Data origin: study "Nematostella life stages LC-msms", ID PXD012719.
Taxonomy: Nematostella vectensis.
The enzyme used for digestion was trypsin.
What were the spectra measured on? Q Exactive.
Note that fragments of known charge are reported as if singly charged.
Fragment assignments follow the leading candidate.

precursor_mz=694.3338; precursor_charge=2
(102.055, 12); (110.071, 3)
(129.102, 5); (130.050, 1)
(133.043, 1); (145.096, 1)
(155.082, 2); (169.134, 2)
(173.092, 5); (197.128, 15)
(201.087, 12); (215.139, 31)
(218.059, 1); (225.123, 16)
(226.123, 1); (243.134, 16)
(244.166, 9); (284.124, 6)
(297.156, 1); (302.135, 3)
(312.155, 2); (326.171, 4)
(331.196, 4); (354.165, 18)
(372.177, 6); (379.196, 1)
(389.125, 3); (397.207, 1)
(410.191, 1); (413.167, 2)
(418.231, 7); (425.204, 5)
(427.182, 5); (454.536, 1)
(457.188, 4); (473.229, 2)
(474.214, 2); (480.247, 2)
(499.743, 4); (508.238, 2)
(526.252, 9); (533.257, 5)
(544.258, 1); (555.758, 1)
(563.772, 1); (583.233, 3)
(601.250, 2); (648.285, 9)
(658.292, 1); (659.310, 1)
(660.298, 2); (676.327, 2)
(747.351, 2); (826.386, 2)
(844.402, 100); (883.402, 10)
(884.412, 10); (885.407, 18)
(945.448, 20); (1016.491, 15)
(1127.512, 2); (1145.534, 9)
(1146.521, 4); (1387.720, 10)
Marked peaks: y2 +PK = 244.17 | y3 +S = 331.20 | y4 +S = 418.23 | y5 +D = 533.26 | y6 +D = 648.29 | y7 +V = 747.35 | y8 +P = 844.40 | y9 +T = 945.45 | y9++ = 473.23 | y10 +A = 1016.49 | y11 +E = 1145.53 | b2 +EL = 243.13 | b3 +E = 372.18 | b5 +AT = 544.26 | y1-H2O = 129.10 | y8-H2O = 826.39 | y10-H2O++ = 499.74 | y11-H2O = 1127.51 | b2-H2O = 225.12 | b3-H2O = 354.17 | b4-H2O = 425.20 | b5-H2O = 526.25 | a1 = 102.06 | a2 = 215.14 | internal-AT-CO = 145.10 | internal-AT-H2O = 155.08 | internal-PV-CO = 169.13 | internal-AT = 173.09 | internal-PV = 197.13 | internal-EA = 201.09 | internal-EAT-H2O = 284.12 | internal-EAT = 302.14 | internal-PVD = 312.16 | internal-PVDD = 427.18 | internal-PVDDSS = 601.25
ID: ELEATPVDDSSPK 0.99
Modified residues: none; Precursor error: +1.1 ppm; Cleavages seen: 10 of 12; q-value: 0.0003; Protein match: Peptidyl-prolyl cis-trans isomerase D (NEMVEDRAFT_v1g103092, A7S3C4); Location: 161-173; Protein's organism: Nematostella vectensis; Residues the ladder does not order: E1-L2, P12-K13